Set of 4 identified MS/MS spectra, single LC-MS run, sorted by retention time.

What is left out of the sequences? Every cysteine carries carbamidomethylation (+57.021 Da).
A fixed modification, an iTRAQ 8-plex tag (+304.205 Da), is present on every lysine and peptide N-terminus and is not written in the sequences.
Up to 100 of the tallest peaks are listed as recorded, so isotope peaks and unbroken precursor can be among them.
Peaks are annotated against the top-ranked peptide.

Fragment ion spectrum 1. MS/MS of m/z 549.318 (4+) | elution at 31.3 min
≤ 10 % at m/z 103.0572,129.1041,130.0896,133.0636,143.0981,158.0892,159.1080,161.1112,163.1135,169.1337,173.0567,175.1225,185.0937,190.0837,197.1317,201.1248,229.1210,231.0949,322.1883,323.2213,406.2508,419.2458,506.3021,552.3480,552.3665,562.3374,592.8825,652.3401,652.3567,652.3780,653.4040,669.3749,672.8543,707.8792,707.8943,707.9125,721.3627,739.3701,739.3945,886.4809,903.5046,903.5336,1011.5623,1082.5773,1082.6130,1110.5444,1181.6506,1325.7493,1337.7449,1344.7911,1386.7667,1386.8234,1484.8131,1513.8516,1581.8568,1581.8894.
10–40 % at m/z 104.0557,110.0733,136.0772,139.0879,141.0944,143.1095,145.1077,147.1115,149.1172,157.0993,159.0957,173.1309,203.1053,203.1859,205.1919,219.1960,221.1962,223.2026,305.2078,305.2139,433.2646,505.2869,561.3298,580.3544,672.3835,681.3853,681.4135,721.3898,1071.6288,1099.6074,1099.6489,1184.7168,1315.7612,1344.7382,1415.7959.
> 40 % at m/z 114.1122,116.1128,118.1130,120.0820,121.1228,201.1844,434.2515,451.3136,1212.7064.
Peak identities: 451.3136 y1 +K, 580.3544 y2 +E, 681.4135 y3 +T, 433.2646 b1 +Q, 561.3298 b2 +Q, 903.5046 b4 +WR, 1099.6489 b6 +PV, 1212.7064 b7 +L, 672.3835 b8^2+ +M, 707.8943 b9^2+ +A, 1513.8516 b10 +V, 886.4809 b4-NH3, 1082.6130 b6-NH3, 1325.7493 b8-H2O, 1071.6288 a6, 1184.7168 a7, 104.0557 M immonium, 114.1122 tag reporter, 116.1128 tag reporter, 118.1130 tag reporter, 121.1228 tag reporter, 562.3374 b2 isotope
Top hit: QQWRPVLMAVTEK
Certainty: 99%
Also possible: n/a
Mods: only the fixed ones | Source protein: Syntrophin beta 2 (SNTB2, A0ABI7WBV6) | Position in protein: 343-355 | Order taken from the database: W3-R4, P5-V6

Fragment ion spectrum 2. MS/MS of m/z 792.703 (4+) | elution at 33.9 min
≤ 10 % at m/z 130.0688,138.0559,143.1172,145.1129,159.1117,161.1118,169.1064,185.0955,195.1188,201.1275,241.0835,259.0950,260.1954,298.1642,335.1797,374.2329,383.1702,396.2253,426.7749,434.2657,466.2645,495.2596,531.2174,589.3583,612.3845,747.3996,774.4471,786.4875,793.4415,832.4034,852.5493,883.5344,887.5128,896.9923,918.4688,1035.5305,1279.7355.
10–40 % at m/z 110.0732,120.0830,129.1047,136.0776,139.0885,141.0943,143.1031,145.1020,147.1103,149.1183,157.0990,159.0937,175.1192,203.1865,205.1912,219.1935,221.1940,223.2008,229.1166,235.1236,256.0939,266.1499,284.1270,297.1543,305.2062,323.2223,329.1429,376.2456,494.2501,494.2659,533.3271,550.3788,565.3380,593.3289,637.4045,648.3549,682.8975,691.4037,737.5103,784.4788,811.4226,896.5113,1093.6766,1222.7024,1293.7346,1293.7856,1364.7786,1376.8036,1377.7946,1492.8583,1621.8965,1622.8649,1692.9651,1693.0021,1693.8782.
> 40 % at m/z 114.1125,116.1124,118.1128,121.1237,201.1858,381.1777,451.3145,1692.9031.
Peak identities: 451.3145 y1 +K, 550.3788 y2 +V, 637.4045 y3 +S, 784.4788 y4 +F, 883.5344 y5 +V, 1279.7355 y9, 1376.8036 y10 +P, 737.5103 b1 +K, 852.5493 b2 +D, 426.7749 b2^2+, 1093.6766 b4 +QL, 1222.7024 b5 +E, 1293.7856 b6 +A, 1364.7786 b7 +A, 682.8975 b7^2+, 1492.8583 b8 +Q, 1621.8965 b9 +E, 1692.9651 b10 +A, 896.5113 b11^2+ +V, 887.5128 b11-H2O^2+, 266.1499 int. PPA, 329.1429 int. AQE, 381.1777 int. PPAD, 593.3289 int. PPADIV, 114.1125 tag reporter, 116.1124 tag reporter, 118.1128 tag reporter
Top hit: KDQLEAAQEAVPPADIVFSVK
Certainty: 99%
Also possible: n/a
Mods: only the fixed ones | Source protein: Laminin G domain-containing protein (CSPG4, A0ABI7YH04) | Position in protein: 1286-1306 | Order taken from the database: Q3-L4, P13-I16

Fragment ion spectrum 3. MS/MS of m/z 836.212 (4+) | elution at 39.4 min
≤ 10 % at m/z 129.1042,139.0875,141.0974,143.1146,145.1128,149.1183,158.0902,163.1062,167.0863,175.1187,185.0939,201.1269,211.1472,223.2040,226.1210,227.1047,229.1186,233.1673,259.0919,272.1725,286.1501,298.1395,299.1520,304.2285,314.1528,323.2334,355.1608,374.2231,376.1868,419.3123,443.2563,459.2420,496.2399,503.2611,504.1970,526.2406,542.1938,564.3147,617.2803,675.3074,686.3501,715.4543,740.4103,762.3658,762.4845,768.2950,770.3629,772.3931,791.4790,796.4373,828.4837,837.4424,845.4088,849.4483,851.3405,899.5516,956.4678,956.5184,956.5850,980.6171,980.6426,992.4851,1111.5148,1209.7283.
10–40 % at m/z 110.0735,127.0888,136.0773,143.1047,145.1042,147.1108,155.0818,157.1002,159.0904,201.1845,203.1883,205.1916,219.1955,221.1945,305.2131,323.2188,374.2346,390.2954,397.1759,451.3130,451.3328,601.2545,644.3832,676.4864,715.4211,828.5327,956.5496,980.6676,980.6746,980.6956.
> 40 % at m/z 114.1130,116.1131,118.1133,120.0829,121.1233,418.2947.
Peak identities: 451.3130 y1 +K, 980.6746 y3 +PK, 418.2947 b1 +I, 644.3832 b3 +PE, 715.4211 b4 +A, 899.5516 b6 +LA, 956.5850 b7 +G, 390.2954 a1, 305.2131 whole tag, 114.1130 tag reporter, 116.1131 tag reporter, 118.1133 tag reporter
Top hit: IPEALAGPPSDFGLFLSDDDPKK
Certainty: 90%
Also possible: n/a
Mods: only the fixed ones | Source protein: Talin 1 (TLN1, A0ABI7X3Y4) | Position in protein: 36-58 | Order taken from the database: P2-E3, L5-A6, P8-D20, P21-K22

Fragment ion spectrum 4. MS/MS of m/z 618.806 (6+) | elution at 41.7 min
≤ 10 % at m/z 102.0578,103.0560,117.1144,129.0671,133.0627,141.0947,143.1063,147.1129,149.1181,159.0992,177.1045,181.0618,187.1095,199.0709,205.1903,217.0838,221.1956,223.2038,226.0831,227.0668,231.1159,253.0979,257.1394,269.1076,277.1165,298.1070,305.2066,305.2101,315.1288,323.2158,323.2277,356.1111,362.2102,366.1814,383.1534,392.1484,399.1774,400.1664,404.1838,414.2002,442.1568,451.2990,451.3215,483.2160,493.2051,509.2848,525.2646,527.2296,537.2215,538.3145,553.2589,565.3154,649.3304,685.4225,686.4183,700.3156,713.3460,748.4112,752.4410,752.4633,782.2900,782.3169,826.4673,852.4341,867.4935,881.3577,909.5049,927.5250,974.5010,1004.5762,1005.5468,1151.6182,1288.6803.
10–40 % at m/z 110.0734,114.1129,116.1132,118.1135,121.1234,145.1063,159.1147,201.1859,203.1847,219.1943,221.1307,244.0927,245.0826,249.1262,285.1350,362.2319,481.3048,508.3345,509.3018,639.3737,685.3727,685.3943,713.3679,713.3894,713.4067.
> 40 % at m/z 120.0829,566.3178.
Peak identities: 451.3215 y1 +K, 508.3345 y2 +G, 639.3737 y3 +M, 752.4633 y4 +I, 867.4935 y5 +D, 1151.6182 y7 +FH, 1288.6803 y8 +H, 852.4341 y12^2+, 362.2319 b1 +G, 509.3018 b2 +F, 566.3178 b3 +G, 713.3894 b4 +F, 826.4673 b5 +I, 927.5250 b6 +T, 909.5049 b6-H2O, 481.3048 a2, 685.3943 a4, 315.1288 int. DQA, 414.2002 int. VDQA, 537.2215 int. HFHD, 110.0734 H immonium, 305.2101 whole tag, 114.1129 tag reporter, 116.1132 tag reporter, 117.1144 tag reporter, 118.1135 tag reporter
Top hit: GFGFITFEDEQSVDQAVNMHFHDIMGK
Certainty: 99%
Also possible: n/a
Mods: only the fixed ones | Source protein: RRM domain-containing protein (DAZAP1, A0ABI8A1P6) | Position in protein: 167-193 | Order taken from the database: F7-Q15, A16-M19, F21-H22

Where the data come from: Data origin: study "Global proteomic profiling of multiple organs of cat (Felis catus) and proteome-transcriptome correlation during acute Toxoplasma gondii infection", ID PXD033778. The sample analysed here came from Felis catus. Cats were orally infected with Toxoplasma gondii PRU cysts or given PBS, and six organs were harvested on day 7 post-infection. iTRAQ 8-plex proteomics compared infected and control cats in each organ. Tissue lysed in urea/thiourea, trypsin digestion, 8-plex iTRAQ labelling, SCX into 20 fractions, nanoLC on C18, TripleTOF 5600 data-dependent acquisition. Sample conditions: time: 7 days post-infection. Peptides were produced with trypsin as the protease. The instrument in this experiment was TripleTOF 5600.